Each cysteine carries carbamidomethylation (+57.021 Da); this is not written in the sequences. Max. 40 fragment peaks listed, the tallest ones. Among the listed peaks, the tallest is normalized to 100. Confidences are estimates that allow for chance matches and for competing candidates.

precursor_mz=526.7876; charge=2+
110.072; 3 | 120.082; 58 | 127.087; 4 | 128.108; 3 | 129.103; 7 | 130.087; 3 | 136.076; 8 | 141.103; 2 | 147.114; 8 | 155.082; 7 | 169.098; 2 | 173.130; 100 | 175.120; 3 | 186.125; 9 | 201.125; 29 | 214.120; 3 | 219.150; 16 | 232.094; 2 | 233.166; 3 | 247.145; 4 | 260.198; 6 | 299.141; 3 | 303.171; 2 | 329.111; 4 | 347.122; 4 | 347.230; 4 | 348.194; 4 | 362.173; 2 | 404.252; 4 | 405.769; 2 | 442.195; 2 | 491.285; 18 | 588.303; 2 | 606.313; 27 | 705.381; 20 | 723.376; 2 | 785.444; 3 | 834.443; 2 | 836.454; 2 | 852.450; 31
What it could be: {"SLFVDSGSLK": "99%"}
Mods: none; Formula: C47H77N11O16; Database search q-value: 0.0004; Order not shown by the fragments: S1-L2
Annotation: a2 = 173.130 | immonium F = 120.082 | y8 = 852.450 | b2 = 201.125 | y6 = 606.313 | y7 = 705.381 | y5 = 491.285 | internal FV-CO = 219.150 | y1 = 147.114 | y1-H2O = 129.103 | y2 = 260.198 | b3 = 348.194 | y4 = 404.252 | internal FV = 247.145 | y3 = 347.230 | internal DSGS = 347.122 | y1-NH3 = 130.087 | internal FVD = 362.173 | internal SGS = 232.094 | y6-H2O = 588.303 | y8-H2O = 834.443

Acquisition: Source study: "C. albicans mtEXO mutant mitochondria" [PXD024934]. The specimen is from Candida albicans. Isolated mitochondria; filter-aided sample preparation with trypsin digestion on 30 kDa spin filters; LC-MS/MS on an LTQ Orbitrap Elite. Experimental condition: material: isolated mitochondria; extract: FASP trypsin digest. The proteins had been digested by trypsin. Which instrument and fragmentation? LTQ Orbitrap Elite and HCD.